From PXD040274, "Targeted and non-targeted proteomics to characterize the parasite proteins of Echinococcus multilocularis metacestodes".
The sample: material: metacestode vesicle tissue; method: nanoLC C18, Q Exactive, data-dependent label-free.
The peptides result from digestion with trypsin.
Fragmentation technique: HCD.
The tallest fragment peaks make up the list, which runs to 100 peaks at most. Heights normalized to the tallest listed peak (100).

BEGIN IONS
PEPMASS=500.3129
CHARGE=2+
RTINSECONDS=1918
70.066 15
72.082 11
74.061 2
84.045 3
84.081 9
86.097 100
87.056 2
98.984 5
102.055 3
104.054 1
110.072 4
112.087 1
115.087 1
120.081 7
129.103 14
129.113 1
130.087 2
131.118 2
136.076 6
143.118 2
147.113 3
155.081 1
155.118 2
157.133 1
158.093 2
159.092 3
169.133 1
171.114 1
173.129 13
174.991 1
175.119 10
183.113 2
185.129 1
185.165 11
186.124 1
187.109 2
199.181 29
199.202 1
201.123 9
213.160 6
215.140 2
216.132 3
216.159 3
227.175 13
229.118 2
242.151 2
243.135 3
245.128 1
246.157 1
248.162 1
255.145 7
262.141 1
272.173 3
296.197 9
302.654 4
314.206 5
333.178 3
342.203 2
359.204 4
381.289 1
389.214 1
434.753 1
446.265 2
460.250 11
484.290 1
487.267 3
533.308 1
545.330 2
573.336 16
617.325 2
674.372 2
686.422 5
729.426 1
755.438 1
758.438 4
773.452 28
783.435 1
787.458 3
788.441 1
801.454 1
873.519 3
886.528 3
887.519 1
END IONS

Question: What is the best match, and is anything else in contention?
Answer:
- LLSILTSPR: 0.99

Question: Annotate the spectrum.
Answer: 175.119 y1; 272.173 y2; 359.204 y3; 460.250 y4; 573.336 y5; 686.422 y6; 773.452 y7; 886.528 y8; 227.175 b2; 314.206 b3; 158.093 y1-NH3; 255.145 y2-NH3; 755.438 y7-H2O; 296.197 b3-H2O; 199.181 a2; 173.129 internal-LS-CO; 183.113 internal-LS-H2O; 201.123 internal-LS; 215.140 internal-LT; 70.066 P immonium; 74.061 T immonium; 86.097 L/I immonium; 112.087 R-NH3 immonium; 129.113 R immonium
Likely co-fragmented peptide: IVIEVLADK (2+), giving 147.113 y1; 213.160 b2; 262.141 y2; 333.178 y3; 545.330 y5; 674.372 y6; 787.458 y7